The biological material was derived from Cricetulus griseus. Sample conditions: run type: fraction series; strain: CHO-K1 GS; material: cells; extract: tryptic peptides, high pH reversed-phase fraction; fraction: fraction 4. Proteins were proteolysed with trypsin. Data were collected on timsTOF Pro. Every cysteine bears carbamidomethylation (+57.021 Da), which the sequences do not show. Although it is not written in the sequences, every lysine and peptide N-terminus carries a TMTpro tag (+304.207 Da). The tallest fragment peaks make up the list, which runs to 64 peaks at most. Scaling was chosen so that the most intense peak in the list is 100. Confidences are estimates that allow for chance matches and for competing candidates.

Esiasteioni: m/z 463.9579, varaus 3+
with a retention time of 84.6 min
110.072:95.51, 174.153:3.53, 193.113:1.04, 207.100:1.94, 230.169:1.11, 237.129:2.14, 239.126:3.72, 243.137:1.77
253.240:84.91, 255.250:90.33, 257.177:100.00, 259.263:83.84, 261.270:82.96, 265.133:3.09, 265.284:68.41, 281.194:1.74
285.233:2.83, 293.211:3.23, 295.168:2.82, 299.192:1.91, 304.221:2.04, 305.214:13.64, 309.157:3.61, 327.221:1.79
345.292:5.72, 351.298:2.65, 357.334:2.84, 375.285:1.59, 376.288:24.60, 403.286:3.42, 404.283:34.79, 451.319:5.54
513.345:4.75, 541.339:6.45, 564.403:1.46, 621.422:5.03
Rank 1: VHMPGLK - 98%
Modifications: only the fixed ones
Monoisotopic mass: 1388.8459 Da
Precursor error: +4.3 ppm
Matched intensity: 25%
Bonds covered: 5 of 6
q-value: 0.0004
Source protein: Protein AHNAK2 isoform X2 (Ahnak2, A0A9J7FZR3)
Organism: Cricetulus griseus
Observed mass: 1388.852 Da
Annotation: 110.072 -> imm H; 305.214 -> cleaved tag; 376.288 -> a1; 404.283 -> b1; 451.319 -> y1; 513.345 -> a2; 541.339 -> b2; 564.403 -> y2; 621.422 -> y3